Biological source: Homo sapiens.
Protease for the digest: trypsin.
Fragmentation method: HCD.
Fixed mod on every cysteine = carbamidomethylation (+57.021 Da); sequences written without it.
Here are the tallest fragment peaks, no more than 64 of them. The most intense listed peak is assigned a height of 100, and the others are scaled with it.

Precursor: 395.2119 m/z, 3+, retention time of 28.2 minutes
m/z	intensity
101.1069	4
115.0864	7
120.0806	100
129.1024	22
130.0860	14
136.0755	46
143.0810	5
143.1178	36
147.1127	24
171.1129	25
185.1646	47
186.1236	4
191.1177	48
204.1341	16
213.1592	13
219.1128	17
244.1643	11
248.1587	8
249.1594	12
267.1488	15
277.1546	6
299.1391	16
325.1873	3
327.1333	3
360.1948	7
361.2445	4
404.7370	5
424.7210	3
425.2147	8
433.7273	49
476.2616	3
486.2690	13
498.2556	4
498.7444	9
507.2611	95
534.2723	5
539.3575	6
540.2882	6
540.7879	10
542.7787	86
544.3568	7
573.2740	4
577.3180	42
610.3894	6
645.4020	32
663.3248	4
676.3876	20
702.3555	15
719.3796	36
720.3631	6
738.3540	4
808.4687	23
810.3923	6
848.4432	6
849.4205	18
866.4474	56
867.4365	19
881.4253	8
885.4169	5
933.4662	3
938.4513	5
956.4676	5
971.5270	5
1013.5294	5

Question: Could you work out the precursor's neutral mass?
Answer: 1182.614 Da = 3 × (m/z − 1.00728).

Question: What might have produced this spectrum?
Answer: VAFFGRTSNGK
Posterior probability: 99%

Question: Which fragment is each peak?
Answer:
m/z 120.0806: imm(F)
m/z 507.2611: y9++
m/z 542.7787: y10++
m/z 866.4474: b8
m/z 433.7273: b8++
m/z 191.1177: AF-CO internal
m/z 143.1178: a2
m/z 719.3796: y7
m/z 171.1129: b2
m/z 147.1127: y1
m/z 129.1024: y1-H2O
m/z 849.4205: b8-NH3
m/z 219.1128: AF internal
m/z 204.1341: y2
m/z 702.3555: y7-NH3
m/z 130.0860: y1-NH3
m/z 498.7444: y9-NH3++
m/z 425.2147: b8-NH3++
m/z 360.1948: y7++
m/z 848.4432: b8-H2O
m/z 534.2723: y10-NH3++
m/z 498.2556: y9-H2O++
m/z 186.1236: y2-H2O
m/z 101.1069: imm(K)
m/z 424.7210: b8-H2O++

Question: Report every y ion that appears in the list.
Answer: y1, y2, y7, y9 and y10.

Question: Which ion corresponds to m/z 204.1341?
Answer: The ion at m/z 204.1341 is y2, corresponding to the last 2 residues (GK), charge 1+.

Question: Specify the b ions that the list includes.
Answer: b2 and b8.